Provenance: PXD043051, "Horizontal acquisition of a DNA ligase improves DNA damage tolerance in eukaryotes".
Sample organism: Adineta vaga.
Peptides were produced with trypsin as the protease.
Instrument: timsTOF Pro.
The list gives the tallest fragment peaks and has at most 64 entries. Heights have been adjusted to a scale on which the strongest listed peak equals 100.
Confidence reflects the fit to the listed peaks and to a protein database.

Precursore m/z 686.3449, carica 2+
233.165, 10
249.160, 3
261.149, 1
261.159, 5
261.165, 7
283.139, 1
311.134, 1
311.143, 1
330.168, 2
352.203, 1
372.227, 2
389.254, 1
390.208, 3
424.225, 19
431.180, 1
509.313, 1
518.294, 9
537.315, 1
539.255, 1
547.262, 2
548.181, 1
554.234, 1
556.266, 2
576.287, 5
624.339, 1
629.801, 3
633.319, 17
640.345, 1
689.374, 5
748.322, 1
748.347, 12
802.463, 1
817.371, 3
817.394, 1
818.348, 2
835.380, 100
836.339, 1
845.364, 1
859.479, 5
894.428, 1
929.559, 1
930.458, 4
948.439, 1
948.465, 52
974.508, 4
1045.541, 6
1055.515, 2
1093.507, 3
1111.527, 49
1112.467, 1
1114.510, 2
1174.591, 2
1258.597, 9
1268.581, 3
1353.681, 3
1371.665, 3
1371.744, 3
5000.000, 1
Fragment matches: 389.254 -> y3, 518.294 -> y4, 633.319 -> y5, 748.347 -> y6, 835.380 -> y7, 948.465 -> y8, 1111.527 -> y9, 556.266 -> y9²⁺, 1258.597 -> y10, 629.801 -> y10²⁺, 261.159 -> b2, 424.225 -> b3, 624.339 -> b5, 372.227 -> y3-NH3, 817.371 -> y7-H2O, 818.348 -> y7-NH3, 930.458 -> y8-H2O, 1093.507 -> y9-H2O, 547.262 -> y9-H2O²⁺, 233.165 -> a2, 431.180 -> internal LSDD
Suggested sequence: LFYLSDDETLR - firm, 99%
Elemental formula: C62H94N14O21
Calculated mass: 1370.6718 Da
Cleavages seen: 8 of 10
Neutral mass: 1370.675 Da